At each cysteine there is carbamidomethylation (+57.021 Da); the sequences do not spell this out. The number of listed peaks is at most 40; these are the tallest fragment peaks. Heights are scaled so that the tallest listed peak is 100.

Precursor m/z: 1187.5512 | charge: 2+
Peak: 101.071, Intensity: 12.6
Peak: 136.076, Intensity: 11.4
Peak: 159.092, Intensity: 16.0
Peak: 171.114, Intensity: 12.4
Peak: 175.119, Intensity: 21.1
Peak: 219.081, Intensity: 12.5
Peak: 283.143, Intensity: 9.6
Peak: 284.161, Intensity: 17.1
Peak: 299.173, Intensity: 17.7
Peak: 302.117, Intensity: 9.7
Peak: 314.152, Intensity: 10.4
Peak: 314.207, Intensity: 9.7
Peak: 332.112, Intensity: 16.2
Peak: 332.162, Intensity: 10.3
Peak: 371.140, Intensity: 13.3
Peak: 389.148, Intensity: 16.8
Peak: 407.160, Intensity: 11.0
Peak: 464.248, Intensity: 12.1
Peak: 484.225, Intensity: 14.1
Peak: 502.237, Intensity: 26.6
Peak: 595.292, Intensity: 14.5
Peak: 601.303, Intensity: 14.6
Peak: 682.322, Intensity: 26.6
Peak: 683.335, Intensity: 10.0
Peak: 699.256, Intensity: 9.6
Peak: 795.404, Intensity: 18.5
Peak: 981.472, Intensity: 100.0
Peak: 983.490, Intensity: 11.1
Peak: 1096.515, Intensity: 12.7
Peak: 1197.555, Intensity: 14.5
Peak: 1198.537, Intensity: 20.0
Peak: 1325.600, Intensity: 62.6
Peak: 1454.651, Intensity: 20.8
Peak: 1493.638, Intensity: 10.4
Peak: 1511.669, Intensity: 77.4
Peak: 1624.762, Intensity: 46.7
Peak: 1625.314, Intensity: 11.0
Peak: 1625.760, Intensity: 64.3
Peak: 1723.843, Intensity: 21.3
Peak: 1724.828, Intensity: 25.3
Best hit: MSMSTLVLGEGATDGEISMTSTR
Match probability: 0.99
Calculated monoisotopic mass: 2373.0862 Da
Error: +0.7 ppm
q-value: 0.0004
Taxon: Zalophus californianus
Neutral mass: 2373.088 Da
Marked peaks: 981.472 y9, 1511.669 y15, 1625.760 y16 13C, 1325.600 y13, 1624.762 y16, 682.322 y6, 1723.843 y17, 175.119 y1, 1454.651 y14, 795.404 y7, 332.112 b3-H2O, 595.292 y5, 1197.555 y11, 1096.515 y10, 219.081 b2, 171.114 int LG, 464.248 y4, 407.160 int SMST, 1493.638 y15-H2O, 314.207 int TLV

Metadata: Sampled organism(s): Zalophus californianus. Plasma diluted, reduced (DTT), alkylated (chloroacetamide), LysC/trypsin digested, C18 spin-column cleanup; nanoLC C18 65 min gradient on Orbitrap Fusion Lumos, positive mode, data-dependent HCD, high-resolution MS1 and MS2, label-free MS1 quantification. Protease: trypsin. The instrument used was Orbitrap Fusion Lumos.